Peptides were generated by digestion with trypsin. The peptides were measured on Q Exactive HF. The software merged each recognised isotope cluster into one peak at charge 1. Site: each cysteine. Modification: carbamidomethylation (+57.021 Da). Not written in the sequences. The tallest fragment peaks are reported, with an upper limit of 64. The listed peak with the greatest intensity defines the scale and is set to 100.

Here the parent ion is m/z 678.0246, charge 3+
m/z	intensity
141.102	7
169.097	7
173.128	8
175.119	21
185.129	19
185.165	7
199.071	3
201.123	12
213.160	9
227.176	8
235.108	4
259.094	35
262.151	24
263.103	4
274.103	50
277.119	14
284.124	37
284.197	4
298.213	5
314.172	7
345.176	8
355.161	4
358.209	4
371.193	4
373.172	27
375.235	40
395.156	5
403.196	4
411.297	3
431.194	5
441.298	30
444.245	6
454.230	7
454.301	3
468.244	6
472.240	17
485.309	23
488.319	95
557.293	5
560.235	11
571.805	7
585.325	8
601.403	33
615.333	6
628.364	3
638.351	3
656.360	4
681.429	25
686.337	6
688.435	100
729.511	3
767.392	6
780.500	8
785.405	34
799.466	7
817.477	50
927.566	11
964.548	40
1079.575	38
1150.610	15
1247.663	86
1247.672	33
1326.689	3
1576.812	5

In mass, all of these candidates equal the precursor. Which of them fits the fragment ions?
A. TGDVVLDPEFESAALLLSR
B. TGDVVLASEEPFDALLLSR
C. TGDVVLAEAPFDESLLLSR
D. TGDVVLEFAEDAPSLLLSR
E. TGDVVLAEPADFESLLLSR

Result: E, TGDVVLAEPADFESLLLSR. Matching b and y ions: 9 for A, 10 for B, 15 for C, 10 for D and 17 for E.

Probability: 99%
Ions assigned: 175.119 y1; 262.151 y2; 375.235 y3; 488.319 y4; 601.403 y5; 688.435 y6; 817.477 y7; 964.548 y8; 1079.575 y9; 1150.610 y10; 1247.663 y11; 274.103 b3; 373.172 b4; 472.240 b5; 585.325 b6; 656.360 b7; 785.405 b8; 358.209 y3-NH3; 799.466 y7-H2O; 615.333 y11-H2O++; 355.161 b4-H2O; 454.230 b5-H2O; 638.351 b7-H2O; 767.392 b8-H2O; 345.176 a4; 444.245 a5; 628.364 a7; 141.102 int. PA-CO; 169.097 int. PA; 173.128 int. SL-CO; 185.129 int. LA; 185.165 int. VL-CO; 201.123 int. SL; 213.160 int. VL; 227.176 int. LL; 235.108 int. DF-CO; 263.103 int. DF; 277.119 int. FE; 284.124 int. PAD; 284.197 int. VLA; 314.172 int. DVV; 371.193 int. GDVV; 431.194 int. PADF; 560.235 int. PADFE